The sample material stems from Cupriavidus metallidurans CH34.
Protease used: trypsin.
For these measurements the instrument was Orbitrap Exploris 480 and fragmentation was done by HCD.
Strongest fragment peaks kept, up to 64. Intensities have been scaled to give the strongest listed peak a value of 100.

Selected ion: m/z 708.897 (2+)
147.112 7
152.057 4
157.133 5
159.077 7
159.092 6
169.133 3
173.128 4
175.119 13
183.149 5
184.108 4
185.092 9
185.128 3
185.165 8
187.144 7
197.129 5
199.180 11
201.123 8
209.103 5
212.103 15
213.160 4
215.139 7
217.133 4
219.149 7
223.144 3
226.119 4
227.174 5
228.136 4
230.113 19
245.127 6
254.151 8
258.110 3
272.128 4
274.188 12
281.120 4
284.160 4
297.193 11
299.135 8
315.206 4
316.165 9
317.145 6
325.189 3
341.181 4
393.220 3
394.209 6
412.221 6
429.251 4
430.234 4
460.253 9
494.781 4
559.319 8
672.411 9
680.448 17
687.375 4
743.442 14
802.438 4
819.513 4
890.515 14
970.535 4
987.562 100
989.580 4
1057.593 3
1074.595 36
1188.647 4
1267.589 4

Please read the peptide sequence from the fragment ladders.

In neutral form, the 2+ precursor at m/z 708.897 has a mass of 1415.779 Da.

y series, C-terminal end first, starting from the mass of water plus a proton (19.018):
y1 175.119: +156.101 = R
y2 274.188: +99.069 = V
y 460.253: +186.065 = a gap (could be W, or A + D, or E + G, in either order)
y 559.319: +99.066 = V
y 672.411: +113.092 = L/I
y 743.442: +71.031 = A
y 890.515: +147.073 = F
y 987.562: +97.047 = P
y 1074.595: +87.033 = S
Remaining mass between the last y ion and MH+: 342.19 = a gap (could be R + W, in either order)

The b ions, taken from the N-terminus, build up from a proton (1.007):
b 230.113: +229.106 = a gap (could be Q + T, in either order)
b 430.234: +200.121 = a gap (could be L/I + S, or T + V, in either order)

From b 230.113, y 1074.595 and the neutral mass: 113.09 = L/I

Putting the steps together: (229.106 Da)LSPFALV(186.065 Da)VR. This is not a full sequence. Leu and Ile weigh the same, so both are written L.

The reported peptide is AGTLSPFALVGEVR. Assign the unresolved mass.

The gap of 229.106 is AGT, calculated 229.106.
The gap of 186.065 is GE, calculated 186.064.
Its calculated mass is 1415.777 Da, and the precursor gives 1415.779.

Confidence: firm, 99%
Peaks accounted for:
m/z 157.13: int(AL-28)
m/z 159.08: int(GT)
m/z 173.13: int(LS-28)
m/z 175.12: y(1)
m/z 185.09: int(SP)
m/z 185.13: int(AL)
m/z 185.17: int(LV-28)
m/z 187.14: int(TL-28)
m/z 197.13: int(TL-18)
m/z 201.12: int(LS)
m/z 212.10: b(3)-18
m/z 213.16: int(LV)
m/z 215.14: int(TL)
m/z 217.13: int(PF-28)
m/z 230.11: b(3)
m/z 245.13: int(PF)
m/z 274.19: y(2)
m/z 316.17: int(PFA)
m/z 325.19: b(4)-18
m/z 412.22: b(5)-18
m/z 429.25: int(PFAL)
m/z 430.23: b(5)
m/z 460.25: y(4)
m/z 559.32: y(5)
m/z 672.41: y(6)
m/z 743.44: y(7)
m/z 890.52: y(8)
m/z 970.54: y(9)-17
m/z 987.56: y(9)
m/z 1074.60: y(10)